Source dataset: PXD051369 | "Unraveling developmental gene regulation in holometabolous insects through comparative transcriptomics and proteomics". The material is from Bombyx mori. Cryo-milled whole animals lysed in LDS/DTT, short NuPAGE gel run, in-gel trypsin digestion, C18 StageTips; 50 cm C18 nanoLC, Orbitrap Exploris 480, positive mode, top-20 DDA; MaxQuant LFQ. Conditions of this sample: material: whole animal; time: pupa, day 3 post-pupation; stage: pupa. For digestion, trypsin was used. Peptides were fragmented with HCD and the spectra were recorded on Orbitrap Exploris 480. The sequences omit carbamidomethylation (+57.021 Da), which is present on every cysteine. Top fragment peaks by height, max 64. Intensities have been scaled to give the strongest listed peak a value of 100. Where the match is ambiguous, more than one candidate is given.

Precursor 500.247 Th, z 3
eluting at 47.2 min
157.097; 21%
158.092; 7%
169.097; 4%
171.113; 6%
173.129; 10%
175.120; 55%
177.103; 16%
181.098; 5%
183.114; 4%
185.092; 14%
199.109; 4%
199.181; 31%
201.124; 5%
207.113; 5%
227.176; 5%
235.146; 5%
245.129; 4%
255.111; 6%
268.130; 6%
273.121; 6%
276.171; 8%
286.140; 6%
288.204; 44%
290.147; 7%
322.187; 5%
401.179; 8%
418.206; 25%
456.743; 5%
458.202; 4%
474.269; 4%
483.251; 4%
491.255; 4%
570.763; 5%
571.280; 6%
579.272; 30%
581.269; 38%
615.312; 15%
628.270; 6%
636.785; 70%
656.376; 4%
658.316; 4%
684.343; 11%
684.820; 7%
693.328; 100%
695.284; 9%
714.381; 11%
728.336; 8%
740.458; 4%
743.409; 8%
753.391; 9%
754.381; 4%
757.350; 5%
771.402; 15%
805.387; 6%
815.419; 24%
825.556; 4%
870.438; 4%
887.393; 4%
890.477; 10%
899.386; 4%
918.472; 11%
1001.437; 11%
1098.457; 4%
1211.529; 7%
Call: IIDRGESFYQDR
Match probability: 99%
Alternatives: none in contention
Molecular formula: C65H99N19O22
Share of listed intensity explained: 60%
Bond coverage: 9 of 11
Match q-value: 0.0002
From protein: Probable arginine--tRNA ligase, cytoplasmic (101737924, A0A8R1WK71)
Taxon: Bombyx mori
Observed mass: 1497.719 Da
Peak labels: 175.120 is y1; 290.147 is y2; 418.206 is y3; 581.269 is y4; 728.336 is y5; 1001.437 is y8; 579.272 is y9^2; 636.785 is y10^2; 693.328 is y11^2; 227.176 is b2; 771.402 is b7; 918.472 is b8; 158.092 is y1-17; 273.121 is y2-17; 401.179 is y3-17; 570.763 is y9-17^2; 628.270 is y10-17^2; 684.820 is y11-17^2; 753.391 is b7-18; 754.381 is b7-17; 199.181 is a2; 743.409 is a7; 890.477 is a8; 458.202 is internal DRGE